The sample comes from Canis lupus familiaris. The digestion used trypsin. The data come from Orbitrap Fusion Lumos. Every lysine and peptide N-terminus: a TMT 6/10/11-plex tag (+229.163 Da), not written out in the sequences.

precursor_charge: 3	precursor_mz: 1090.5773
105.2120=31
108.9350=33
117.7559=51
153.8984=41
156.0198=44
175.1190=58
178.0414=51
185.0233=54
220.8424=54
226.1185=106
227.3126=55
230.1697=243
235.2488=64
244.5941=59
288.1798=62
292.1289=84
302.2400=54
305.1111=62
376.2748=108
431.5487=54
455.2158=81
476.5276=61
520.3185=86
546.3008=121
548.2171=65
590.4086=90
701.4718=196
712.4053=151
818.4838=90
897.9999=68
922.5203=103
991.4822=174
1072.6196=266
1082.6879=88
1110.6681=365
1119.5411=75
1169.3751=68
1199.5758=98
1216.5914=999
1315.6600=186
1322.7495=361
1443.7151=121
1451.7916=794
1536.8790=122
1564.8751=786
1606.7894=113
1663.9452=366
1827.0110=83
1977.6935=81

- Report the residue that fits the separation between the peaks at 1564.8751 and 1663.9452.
  For a gap of 99.0701, the match is valine (V), with residue mass 99.0684.

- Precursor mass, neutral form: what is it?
  The value is 3268.710 Da, the product of (m/z − 1.00728) and 3.

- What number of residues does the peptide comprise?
  28 residues in total.

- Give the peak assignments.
  y1	175.12
y6	546.30
y10	991.48
y11	1119.54
y12	1216.59
y13	1315.66
y14	1443.72
y15	1606.79
b3	701.47
b7^2+	520.32
b8	1110.67
b10	1322.75
b11	1451.79
b12	1564.88
b13	1663.95
b14	1827.01
y12-NH3	1199.58
a12	1536.88
PQ internal	226.12
YQ internal	292.13
PDEL internal	455.22
whole tag	230.17

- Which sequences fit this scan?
  GGKPGPSAPDELVYQVPQSTQEVSGAGR (99%)

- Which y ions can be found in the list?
  y1, y6, y10, y11, y12, y13, y14 and y15.

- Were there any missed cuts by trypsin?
  Zero missed sites.

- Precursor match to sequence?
  Calc. m/z 1090.5771, error +0.2 ppm.

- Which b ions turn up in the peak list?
  b3, b7, b8, b10, b11, b12, b13 and b14.